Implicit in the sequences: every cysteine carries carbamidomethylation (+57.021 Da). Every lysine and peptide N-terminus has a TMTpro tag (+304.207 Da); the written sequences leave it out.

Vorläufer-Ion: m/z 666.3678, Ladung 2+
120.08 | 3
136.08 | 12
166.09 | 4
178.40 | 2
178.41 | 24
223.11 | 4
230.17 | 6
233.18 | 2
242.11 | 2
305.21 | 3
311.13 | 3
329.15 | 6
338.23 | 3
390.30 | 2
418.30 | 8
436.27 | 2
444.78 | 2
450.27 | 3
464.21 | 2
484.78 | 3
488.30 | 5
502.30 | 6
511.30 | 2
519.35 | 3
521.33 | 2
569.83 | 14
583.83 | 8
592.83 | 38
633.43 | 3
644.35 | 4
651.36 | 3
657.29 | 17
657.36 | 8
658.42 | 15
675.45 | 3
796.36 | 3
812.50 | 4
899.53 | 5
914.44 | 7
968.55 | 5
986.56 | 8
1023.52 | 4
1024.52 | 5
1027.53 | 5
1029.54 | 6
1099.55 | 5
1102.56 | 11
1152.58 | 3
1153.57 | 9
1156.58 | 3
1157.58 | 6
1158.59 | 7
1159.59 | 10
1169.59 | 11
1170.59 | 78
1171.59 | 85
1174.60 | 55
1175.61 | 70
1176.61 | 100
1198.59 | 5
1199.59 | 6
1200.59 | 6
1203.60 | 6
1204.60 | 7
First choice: LTRPGSSYF (near certain, 98%)
Calculated monoisotopic mass: 1330.7206 Da | Explained intensity: 16% | Backbone bonds with an ion: 5 of 8 | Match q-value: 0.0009 | Taxon: Homo sapiens | Precursor neutral mass: 1330.721 Da | Peptide ends: one end was not made by the enzyme
Marked peaks: 120.08 (immonium F), 136.08 (immonium Y), 166.09 (y1+), 305.21 (cleaved tag), 329.15 (y2+), 390.30 (a1+), 418.30 (b1+), 450.27 (b6-NH3++), 502.30 (b7++), 519.35 (b2+), 583.83 (b8++), 657.29 (y6+), 657.36 (parent-H2O++), 658.42 (b3-NH3+), 675.45 (b3+), 796.36 (y7-NH3+), 812.50 (b5-NH3+), 899.53 (b6-NH3+), 914.44 (y8+), 986.56 (b7-NH3+)

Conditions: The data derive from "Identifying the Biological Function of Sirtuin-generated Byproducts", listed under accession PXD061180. In terms of species, the sample is from Homo sapiens. Sample conditions: strain: HCT116; material: cell lysate; extract: soluble fraction after 48-58 °C heat gradient; multiplexed treatments: water control, O-acetyl-ADP-ribose, ADP-ribose, nicotinamide, NAD, AMP (1 mM each). The digest was prepared with trypsin. Recorded with HCD fragmentation (instrument: Orbitrap Fusion Lumos).